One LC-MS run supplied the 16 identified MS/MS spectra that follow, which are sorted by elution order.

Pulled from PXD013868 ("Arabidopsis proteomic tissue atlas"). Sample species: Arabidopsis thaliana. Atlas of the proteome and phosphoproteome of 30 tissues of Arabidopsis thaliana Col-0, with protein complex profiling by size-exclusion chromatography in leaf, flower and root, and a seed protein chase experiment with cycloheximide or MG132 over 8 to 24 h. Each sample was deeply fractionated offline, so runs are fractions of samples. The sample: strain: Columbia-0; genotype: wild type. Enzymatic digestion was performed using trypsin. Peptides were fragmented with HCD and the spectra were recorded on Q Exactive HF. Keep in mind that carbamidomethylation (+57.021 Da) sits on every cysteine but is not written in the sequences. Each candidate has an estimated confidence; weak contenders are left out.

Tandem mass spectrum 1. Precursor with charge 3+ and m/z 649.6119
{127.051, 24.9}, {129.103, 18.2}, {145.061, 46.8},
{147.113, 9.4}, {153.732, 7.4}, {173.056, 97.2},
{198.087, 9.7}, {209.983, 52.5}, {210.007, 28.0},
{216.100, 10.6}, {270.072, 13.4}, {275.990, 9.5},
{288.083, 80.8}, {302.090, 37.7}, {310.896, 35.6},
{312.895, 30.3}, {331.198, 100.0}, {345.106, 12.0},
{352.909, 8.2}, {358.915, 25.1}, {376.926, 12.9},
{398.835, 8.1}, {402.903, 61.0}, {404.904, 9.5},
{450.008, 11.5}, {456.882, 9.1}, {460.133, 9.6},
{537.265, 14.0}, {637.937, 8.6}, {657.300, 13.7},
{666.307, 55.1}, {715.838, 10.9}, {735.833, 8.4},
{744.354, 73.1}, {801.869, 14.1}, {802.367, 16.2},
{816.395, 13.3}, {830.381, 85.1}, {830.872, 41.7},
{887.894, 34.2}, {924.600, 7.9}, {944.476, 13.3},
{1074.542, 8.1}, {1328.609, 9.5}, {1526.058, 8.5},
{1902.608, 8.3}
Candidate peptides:
  DGDGDGVEEEKNQNEPSK, near certain
Share of listed intensity explained: 60%; Observed mass: 1945.814 Da
Matched peaks:
y3	331.198
b2	173.056
y15(2+)	830.381
b3	288.083
y13(2+)	744.354
y11(2+)	666.307
a2	145.061
y16(2+)	887.894
y1-18	129.103
y14(2+) 13C	802.367
y14(2+)	801.869
y9(2+)	537.265
y11-18(2+)	657.300
b3-18	270.072
y7	816.395
y8	944.476
b4	345.106
y12(2+)	715.838
b5	460.133
y1	147.113
y13-17(2+)	735.833

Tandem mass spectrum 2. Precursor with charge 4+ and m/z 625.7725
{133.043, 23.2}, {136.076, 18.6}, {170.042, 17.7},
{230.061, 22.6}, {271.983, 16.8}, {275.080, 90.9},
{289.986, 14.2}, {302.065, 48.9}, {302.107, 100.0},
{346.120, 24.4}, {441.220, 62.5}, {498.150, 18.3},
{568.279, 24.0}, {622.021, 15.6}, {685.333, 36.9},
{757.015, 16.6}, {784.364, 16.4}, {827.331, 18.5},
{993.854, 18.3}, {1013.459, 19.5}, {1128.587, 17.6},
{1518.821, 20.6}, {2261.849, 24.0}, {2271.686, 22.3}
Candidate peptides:
  CNAEDANNNQPHHTLDIDHER, very likely
Share of listed intensity explained: 42%; Observed mass: 2499.061 Da
Matched peaks:
b2	275.080
y3	441.220
y11(2+)	685.333
b3	346.120
y9(2+)	568.279
a1	133.043
y17(2+)	1013.459
y6	784.364

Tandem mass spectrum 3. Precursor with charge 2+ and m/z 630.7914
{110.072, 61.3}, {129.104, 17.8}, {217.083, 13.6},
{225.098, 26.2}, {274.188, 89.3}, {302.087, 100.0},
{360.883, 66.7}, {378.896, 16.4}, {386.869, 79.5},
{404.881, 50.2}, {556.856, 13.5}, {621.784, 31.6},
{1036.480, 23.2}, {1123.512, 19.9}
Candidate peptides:
  HSAYFHEDVR, very likely
Share of listed intensity explained: 41%; Observed mass: 1259.568 Da
Matched peaks:
y2	274.188
Imm-H	110.072
p-18(2+)	621.784
b2	225.098
y8	1036.480
y9	1123.512

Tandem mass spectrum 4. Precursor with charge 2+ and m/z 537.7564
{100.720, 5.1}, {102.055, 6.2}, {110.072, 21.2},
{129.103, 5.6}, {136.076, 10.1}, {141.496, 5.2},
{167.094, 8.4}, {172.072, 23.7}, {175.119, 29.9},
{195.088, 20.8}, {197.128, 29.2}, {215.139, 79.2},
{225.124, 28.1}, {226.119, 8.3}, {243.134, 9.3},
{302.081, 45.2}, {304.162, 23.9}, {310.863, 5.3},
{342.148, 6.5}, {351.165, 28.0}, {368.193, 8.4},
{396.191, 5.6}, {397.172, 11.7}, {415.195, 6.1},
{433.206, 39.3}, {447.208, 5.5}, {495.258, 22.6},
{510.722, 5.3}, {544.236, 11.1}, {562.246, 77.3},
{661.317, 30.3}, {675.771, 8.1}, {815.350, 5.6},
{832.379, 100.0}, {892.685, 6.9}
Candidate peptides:
  ELGNVEEER, near certain
Share of listed intensity explained: 69%; Observed mass: 1073.498 Da
Matched peaks:
y7	832.379
a2	215.139
y4	562.246
y3	433.206
y5	661.317
y1	175.119
b2-18	225.124
y2	304.162
internal GN	172.072
b5-18	495.258
b4-17	397.172
y4-18	544.236
b2	243.134
a1	102.055
y3-18	415.195
b4-18	396.191
y7-17	815.350

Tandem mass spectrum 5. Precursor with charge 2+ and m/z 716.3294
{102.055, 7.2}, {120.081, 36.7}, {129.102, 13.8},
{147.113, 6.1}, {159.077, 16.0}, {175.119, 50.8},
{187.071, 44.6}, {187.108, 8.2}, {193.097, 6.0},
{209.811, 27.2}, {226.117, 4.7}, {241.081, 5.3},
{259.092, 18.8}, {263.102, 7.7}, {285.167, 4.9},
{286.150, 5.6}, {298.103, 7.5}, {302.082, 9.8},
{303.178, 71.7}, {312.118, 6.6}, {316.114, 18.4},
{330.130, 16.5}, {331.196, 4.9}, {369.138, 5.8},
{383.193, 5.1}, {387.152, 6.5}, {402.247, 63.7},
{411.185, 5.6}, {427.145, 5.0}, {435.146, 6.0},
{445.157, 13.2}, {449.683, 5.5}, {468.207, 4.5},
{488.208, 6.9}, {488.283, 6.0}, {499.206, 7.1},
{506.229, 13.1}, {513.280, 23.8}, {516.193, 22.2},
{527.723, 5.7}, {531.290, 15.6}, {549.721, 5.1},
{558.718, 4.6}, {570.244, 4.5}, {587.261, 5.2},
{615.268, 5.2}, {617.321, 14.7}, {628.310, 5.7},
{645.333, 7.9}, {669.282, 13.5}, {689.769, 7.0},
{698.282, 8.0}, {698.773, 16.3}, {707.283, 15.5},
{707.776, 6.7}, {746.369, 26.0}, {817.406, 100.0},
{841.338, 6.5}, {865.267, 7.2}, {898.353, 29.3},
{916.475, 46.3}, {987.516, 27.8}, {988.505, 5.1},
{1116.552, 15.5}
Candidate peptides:
  GEEEAVAEENGGLK, very likely
Share of listed intensity explained: 42%; Observed mass: 1430.644 Da
Matched peaks:
y8	817.406
y9	916.475
b2	187.071
y10	987.516
y7	746.369
b5	516.193
b3	316.114
internal EEA	330.130
a2	159.077
y11	1116.552
y6	617.321
y1-18	129.102
b4	445.157
b3-18	298.103
Imm-E	102.055
internal EEA-18	312.118
y1	147.113
y5	488.283
b6	615.268
b4-18	427.145

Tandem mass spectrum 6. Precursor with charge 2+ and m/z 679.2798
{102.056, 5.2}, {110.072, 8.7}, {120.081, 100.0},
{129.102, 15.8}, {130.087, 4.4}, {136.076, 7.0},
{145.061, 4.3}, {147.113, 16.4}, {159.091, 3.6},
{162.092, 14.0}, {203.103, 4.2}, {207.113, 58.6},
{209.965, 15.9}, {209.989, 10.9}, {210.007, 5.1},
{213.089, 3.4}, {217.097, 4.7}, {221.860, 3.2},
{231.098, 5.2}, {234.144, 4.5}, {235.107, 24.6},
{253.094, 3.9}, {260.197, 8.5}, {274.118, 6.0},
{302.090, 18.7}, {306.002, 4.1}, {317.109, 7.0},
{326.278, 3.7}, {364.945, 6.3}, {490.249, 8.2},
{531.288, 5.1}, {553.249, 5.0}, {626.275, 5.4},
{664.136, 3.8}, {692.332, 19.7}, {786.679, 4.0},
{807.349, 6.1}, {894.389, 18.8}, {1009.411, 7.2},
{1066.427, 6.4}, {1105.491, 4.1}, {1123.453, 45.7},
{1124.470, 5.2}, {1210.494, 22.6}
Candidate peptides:
  FSGGDSDAMDDLK, near certain
Share of listed intensity explained: 71%; Observed mass: 1356.545 Da
Matched peaks:
Imm-F	120.081
a2	207.113
y11	1123.453
b2	235.107
y12	1210.494
y6	692.332
y8	894.389
y1	147.113
y1-18	129.102
y2	260.197
y4	490.249
y9	1009.411
internal SGGD	317.109
y10	1066.427
y7	807.349
b3-18	274.118
b2-18	217.097
y1-17	130.087
internal SG	145.061

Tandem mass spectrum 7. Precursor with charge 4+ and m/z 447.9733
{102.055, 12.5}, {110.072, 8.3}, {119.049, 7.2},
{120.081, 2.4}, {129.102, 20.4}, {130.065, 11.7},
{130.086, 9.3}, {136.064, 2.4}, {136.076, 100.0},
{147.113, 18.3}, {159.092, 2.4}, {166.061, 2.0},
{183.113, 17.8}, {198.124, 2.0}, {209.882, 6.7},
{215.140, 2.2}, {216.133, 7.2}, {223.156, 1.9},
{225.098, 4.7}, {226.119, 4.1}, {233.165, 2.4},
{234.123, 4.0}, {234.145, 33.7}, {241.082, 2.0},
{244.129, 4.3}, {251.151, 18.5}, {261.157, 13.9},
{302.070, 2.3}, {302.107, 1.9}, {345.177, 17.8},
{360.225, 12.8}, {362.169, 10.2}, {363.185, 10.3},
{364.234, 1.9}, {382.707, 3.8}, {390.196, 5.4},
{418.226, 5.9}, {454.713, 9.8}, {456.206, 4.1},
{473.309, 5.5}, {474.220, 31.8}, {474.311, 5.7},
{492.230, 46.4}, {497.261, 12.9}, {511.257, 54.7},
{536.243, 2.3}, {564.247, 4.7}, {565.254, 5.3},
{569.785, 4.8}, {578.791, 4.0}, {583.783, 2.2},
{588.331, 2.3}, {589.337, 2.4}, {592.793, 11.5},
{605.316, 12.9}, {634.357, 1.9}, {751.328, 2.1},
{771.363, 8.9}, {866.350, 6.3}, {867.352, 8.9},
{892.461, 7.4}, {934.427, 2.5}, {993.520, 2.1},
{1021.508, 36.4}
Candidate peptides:
  LHLRDEAGEYLEESK, near certain
Share of listed intensity explained: 68%; Observed mass: 1787.864 Da
Matched peaks:
Imm-Y	136.076
b9(2+)	511.257
y4	492.230
b9	1021.508
y2	234.145
y4-18	474.220
y1-18	129.102
b2	251.151
y1	147.113
y3-18	345.177
y5	605.316
Imm-E	102.055
b10(2+)	592.793
y3	363.185
y1-17	130.086
Imm-H	110.072
b8	892.461
y2-18	216.133
b7(2+)	418.226
b6(2+)	382.707
b10-18(2+)	583.783
a2	223.156
b3	364.234

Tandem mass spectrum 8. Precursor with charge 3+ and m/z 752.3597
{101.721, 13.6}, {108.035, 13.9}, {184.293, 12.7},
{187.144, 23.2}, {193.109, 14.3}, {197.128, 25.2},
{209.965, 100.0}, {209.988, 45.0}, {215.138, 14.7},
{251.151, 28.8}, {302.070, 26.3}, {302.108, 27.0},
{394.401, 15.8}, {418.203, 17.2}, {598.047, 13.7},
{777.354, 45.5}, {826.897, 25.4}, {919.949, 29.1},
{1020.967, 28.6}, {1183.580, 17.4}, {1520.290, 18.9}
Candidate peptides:
  LTSDWVTEPSRHELADENR, very likely
Share of listed intensity explained: 38%; Observed mass: 2254.057 Da
Matched peaks:
y13(2+)	777.354
y15(2+)	919.949
y17(2+)	1020.967
y14(2+)	826.897
b2-18	197.128
a2	187.144
y3	418.203
b2	215.138

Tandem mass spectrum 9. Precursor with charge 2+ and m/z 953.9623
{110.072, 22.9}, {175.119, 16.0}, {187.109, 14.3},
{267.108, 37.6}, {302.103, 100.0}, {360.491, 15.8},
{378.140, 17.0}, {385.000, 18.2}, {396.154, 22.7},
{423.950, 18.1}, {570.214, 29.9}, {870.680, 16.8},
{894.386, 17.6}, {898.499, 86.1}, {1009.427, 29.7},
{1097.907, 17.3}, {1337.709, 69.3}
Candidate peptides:
  HEESSPNLDPAVEVVER, very likely
Share of listed intensity explained: 63%; Protein's organism: Arabidopsis thaliana; Observed mass: 1905.910 Da
Matched peaks:
y8	898.499
y12	1337.709
b2	267.108
b5	570.214
b9	1009.427
Imm-H	110.072
b3	396.154
b8	894.386
b3-18	378.140
y1	175.119

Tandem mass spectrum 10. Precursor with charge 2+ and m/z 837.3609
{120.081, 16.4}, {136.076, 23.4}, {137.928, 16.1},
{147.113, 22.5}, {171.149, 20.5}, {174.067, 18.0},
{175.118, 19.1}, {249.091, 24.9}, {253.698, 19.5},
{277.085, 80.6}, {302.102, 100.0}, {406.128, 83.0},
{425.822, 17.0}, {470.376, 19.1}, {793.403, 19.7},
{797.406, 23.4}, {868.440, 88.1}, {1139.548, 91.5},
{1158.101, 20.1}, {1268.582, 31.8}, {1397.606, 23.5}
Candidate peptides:
  M[Oxidation]EEEGDVATAFTMAR, very likely
Share of listed intensity explained: 59%; Observed mass: 1672.707 Da
Matched peaks:
y11	1139.548
y8	868.440
b3	406.128
b2	277.085
y12	1268.582
a2	249.091
y7	797.406
y1	175.118
Imm-F	120.081

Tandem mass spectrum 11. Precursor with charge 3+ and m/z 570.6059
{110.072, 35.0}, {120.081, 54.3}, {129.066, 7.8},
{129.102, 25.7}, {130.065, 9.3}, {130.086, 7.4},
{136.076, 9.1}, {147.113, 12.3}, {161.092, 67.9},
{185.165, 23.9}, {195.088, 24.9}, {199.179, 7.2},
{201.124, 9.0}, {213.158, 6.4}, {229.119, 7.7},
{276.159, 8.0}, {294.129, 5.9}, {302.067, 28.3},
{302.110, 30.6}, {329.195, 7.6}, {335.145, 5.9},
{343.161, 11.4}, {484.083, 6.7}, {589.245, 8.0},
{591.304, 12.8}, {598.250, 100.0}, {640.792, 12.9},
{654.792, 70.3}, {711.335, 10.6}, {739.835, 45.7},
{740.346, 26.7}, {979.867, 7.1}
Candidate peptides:
  GHGTWHFDQELLGAAA, very likely
Share of listed intensity explained: 54%; Observed mass: 1708.796 Da
Matched peaks:
b10(2+)	598.250
b11(2+)	654.792
y2	161.092
Imm-F	120.081
Imm-H	110.072
b2	195.088
b12(2+)	711.335
b10-18(2+)	589.245
internal GA	129.066
b4-18	335.145

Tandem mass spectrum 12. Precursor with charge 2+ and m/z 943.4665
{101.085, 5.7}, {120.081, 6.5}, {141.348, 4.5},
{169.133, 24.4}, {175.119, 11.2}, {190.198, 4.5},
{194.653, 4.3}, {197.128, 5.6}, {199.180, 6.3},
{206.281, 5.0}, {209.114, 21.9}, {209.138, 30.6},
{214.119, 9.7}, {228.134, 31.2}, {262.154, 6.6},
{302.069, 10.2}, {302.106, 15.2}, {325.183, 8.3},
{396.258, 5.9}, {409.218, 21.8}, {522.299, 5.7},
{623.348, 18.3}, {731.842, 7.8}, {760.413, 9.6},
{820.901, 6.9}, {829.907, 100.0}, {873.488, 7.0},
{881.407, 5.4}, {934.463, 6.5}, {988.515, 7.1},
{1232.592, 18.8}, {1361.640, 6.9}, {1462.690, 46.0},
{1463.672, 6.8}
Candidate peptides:
  LNPVTEDEDLHTIFSR, near certain
Share of listed intensity explained: 72%; Observed mass: 1884.918 Da
Matched peaks:
y14(2+)	829.907
y12	1462.690
b2	228.134
internal PV-28	169.133
y3	409.218
y10	1232.592
y5	623.348
y1	175.119
y6	760.413
b3	325.183
y12(2+)	731.842
y8	988.515
y7	873.488
y14-18(2+)	820.901
y11	1361.640
y2	262.154
p-18(2+)	934.463
Imm-F	120.081
y4	522.299
internal PV	197.128

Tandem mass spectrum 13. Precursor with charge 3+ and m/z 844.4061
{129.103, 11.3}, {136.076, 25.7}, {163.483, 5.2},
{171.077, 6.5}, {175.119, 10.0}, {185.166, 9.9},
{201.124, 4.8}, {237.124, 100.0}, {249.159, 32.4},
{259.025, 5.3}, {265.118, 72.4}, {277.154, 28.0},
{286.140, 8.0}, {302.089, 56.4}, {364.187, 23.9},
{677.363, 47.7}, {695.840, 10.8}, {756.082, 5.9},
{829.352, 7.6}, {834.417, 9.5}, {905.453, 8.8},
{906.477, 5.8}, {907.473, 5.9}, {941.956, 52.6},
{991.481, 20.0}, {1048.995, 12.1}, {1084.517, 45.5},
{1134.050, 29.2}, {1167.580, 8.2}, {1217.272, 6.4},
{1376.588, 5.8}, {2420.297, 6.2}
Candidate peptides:
  TYVADVSEYLGSNSPRDPYLER, very likely
Share of listed intensity explained: 75%; Observed mass: 2530.196 Da
Matched peaks:
a2	237.124
b2	265.118
y16(2+)	941.956
y5	677.363
y19(2+)	1084.517
internal YL-28	249.159
y20(2+)	1134.050
internal YL	277.154
Imm-Y	136.076
b3	364.187
y17(2+)	991.481
y18(2+)	1048.995
y12(2+)	695.840
y1	175.119
internal VAD	286.140

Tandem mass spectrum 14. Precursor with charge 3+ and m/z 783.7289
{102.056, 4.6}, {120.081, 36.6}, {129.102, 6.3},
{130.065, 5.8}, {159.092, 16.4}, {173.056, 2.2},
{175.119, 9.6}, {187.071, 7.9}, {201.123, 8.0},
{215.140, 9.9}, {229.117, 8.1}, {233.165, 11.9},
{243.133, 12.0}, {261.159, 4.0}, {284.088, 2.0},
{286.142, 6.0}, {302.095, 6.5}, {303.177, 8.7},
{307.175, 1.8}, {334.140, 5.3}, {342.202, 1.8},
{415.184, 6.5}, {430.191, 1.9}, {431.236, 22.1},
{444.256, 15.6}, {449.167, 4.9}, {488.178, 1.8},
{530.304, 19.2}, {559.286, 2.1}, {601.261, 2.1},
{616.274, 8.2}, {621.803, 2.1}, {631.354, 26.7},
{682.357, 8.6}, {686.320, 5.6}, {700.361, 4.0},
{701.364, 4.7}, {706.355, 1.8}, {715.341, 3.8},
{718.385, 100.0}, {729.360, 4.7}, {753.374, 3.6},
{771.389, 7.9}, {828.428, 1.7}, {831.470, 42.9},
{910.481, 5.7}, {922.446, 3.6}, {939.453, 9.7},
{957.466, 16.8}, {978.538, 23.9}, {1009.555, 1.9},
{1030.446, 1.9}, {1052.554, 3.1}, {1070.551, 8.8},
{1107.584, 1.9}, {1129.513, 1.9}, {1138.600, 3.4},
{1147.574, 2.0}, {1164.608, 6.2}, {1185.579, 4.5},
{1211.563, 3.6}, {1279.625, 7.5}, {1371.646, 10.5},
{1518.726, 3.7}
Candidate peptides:
  ELVKDDAWLDGEFISTVQQR, near certain
Share of listed intensity explained: 84%; Observed mass: 2348.165 Da
Matched peaks:
y6	718.385
y7	831.470
Imm-F	120.081
y5	631.354
y8	978.538
y3	431.236
y4	530.304
b8	957.466
Imm-W	159.092
b2	243.133
internal FI-28	233.165
b12	1371.646
a2	215.140
b8-18	939.453
y1	175.119
b9	1070.551
y2	303.177
internal LD	229.117
internal IS	201.123
internal DA	187.071
b7	771.389
y11	1279.625
internal LDGE	415.184
y10	1164.608
internal LDG	286.142
b12(2+)	686.320
internal GEF	334.140
internal DGEF	449.167
y6-17	701.364
a1	102.056
b10	1185.579
internal FI	261.159
b13	1518.726
b7-18	753.374
internal DG	173.056
b11(2+)	621.803
y10-17	1147.574
internal KDDA	430.191
y9	1107.584
b3	342.202
internal DDAW	488.178
y5-18(2+)	307.175

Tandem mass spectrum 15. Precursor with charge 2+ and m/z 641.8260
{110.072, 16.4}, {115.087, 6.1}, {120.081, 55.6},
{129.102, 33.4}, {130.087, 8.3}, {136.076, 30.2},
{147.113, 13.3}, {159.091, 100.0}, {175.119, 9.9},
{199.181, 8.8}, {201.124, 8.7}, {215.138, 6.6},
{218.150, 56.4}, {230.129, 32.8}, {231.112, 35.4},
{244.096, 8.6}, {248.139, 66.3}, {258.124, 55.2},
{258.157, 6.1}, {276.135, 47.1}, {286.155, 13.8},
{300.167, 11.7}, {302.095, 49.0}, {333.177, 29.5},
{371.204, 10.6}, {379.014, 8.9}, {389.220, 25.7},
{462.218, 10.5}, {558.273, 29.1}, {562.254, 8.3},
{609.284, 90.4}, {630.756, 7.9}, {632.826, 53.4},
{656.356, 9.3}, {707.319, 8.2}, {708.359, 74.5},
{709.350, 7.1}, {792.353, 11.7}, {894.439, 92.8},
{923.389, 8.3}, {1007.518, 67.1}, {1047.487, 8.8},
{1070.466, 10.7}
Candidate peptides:
  QFIWVFEDAK, near certain
Share of listed intensity explained: 77%; Observed mass: 1281.637 Da
Matched peaks:
Imm-W	159.091
y7	894.439
y5	609.284
y6	708.359
y8	1007.518
a2	248.139
y2	218.150
Imm-F	120.081
b2-18	258.124
p-18(2+)	632.826
b2	276.135
y1-18	129.102
y3	333.177
b4-17	558.273
b3	389.220
internal WV	286.155
y1	147.113
b3-18	371.204
y4	462.218
b5-18	656.356
b8-18	1047.487
y2-17	201.124
y1-17	130.087

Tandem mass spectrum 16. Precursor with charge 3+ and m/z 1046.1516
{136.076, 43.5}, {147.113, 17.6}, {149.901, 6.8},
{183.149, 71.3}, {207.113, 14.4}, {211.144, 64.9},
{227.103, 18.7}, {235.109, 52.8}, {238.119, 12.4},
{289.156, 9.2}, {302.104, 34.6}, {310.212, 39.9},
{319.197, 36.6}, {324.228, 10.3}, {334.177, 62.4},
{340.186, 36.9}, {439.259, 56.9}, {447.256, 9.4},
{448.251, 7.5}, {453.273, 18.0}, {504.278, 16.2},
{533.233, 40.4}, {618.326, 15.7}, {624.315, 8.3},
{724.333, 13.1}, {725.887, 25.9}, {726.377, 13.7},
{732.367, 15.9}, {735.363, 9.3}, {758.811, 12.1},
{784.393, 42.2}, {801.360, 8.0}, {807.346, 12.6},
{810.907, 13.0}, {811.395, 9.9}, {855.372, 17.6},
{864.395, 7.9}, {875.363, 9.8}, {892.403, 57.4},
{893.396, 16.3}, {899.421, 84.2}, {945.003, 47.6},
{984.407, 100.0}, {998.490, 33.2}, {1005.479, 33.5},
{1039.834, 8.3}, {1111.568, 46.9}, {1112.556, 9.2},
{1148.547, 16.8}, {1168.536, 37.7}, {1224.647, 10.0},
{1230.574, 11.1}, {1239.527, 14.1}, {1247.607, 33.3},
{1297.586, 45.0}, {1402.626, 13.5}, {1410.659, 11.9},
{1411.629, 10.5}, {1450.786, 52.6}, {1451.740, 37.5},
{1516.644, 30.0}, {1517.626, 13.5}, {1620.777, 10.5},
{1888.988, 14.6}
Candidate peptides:
  HQDTLEMEPSAYNPIIEYLCNNGQTAK, near certain
Share of listed intensity explained: 37%; Observed mass: 3135.433 Da
Matched peaks:
b8	984.407
y8	892.403
y11	1297.586
Imm-Y	136.076
internal PSAYN	533.233
y10	1168.536
y3	319.197
y9	1005.479
b13	1516.644
internal PIIE	453.273
b7	855.372
y1	147.113
y5	504.278
y7	732.367
y6	618.326
b11	1239.527
b6	724.333
y14(2+)	810.907
b14(2+)	807.346
b13(2+)	758.811
y12	1410.659
y14	1620.777
internal PII	324.228
y8-17	875.363
y4	447.256
Likely interfering peptide: YAVICQENGLVPIVEPEILVDGSHDIQK, charge 3, m/z 1045.87; its peaks: b2 235.109, b3 334.177, y7 784.393, b7 864.395, y8 899.421, y9 998.490, y10 1111.568, b10 1148.547, b11 1247.607